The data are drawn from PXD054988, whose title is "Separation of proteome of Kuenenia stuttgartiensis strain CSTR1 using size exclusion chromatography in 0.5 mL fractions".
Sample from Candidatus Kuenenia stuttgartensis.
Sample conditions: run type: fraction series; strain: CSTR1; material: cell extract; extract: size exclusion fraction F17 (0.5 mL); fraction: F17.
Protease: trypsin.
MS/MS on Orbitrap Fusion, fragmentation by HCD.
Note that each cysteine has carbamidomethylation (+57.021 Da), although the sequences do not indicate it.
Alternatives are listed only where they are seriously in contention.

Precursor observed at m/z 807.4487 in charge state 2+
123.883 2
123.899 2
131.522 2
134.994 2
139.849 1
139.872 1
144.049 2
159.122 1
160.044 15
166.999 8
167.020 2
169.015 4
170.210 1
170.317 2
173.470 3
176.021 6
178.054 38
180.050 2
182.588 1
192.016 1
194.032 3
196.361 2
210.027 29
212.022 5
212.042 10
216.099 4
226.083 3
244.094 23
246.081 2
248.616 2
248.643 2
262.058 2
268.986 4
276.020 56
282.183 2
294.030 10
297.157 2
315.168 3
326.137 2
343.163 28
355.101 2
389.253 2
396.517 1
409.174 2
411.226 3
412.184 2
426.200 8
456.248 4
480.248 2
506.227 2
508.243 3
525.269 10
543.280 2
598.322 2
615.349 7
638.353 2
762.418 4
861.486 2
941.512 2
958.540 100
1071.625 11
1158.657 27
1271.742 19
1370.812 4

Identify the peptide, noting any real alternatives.
1. NEVLSLPVFPEITR - 99%

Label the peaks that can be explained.
216.10	a2
226.08	b2-H2O
244.09	b2
315.17	a3
326.14	b3-NH3
343.16	b3
389.25	y3
456.25	b4
525.27	b5-H2O
543.28	b5
598.32	y5-NH3
615.35	y5
638.35	b6-H2O
762.42	y6
861.49	y7
941.51	y8-NH3
958.54	y8
1071.63	y9
1158.66	y10
1271.74	y11
1370.81	y12

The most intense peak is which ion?
The ion at m/z 958.540 is y8, corresponding to the last 8 residues (PVFPEITR), charge 1+.